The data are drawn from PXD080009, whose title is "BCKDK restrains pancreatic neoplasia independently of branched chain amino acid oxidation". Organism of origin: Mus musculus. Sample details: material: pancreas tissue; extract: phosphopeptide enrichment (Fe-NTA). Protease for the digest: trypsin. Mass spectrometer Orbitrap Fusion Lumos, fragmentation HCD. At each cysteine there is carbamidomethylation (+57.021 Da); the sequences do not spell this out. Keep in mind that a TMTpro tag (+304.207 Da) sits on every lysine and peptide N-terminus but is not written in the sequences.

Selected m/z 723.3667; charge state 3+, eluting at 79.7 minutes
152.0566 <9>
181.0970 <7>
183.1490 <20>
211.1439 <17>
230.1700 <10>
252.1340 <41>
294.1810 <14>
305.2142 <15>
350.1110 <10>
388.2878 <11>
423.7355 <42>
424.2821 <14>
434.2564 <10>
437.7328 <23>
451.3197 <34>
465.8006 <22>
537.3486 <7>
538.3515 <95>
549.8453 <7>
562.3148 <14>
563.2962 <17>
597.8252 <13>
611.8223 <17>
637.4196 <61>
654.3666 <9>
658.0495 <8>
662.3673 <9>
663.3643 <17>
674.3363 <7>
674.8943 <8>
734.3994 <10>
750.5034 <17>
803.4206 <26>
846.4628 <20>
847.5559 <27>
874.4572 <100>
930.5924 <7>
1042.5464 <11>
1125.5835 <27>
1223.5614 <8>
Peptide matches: {"EQTAS[Phospho]APAT[Phospho]PLVSK": "secure"}
Mods: phosphorylation on S5 and phosphorylation on T9
Mass error: -1.9 ppm
Protein match: Cordon-bleu protein-like 1 (Cobll1, Q3UMF0)
Taxon: Mus musculus
Observed mass: 2167.078 Da
Residues the ladder does not order: S5-T9
Identified fragments:
451.3197  y1 +K
538.3515  y2 +S
637.4196  y3 +V
750.5034  y4 +L
847.5559  y5 +P
424.2821  y5²⁺
434.2564  b1 +E
562.3148  b2 +Q
663.3643  b3 +T
734.3994  b4 +A
930.5924  y6-H3PO4
465.8006  y6-H3PO4²⁺
549.8453  y8-H3PO4²⁺
803.4206  b5-H3PO4
874.4572  b6-H3PO4
1042.5464  b8-H3PO4
1223.5614  b9-H3PO4
183.1490  int(PL-CO)
211.1439  int(PL)
350.1110  int(PAT[Phospho])
305.2142  cleaved tag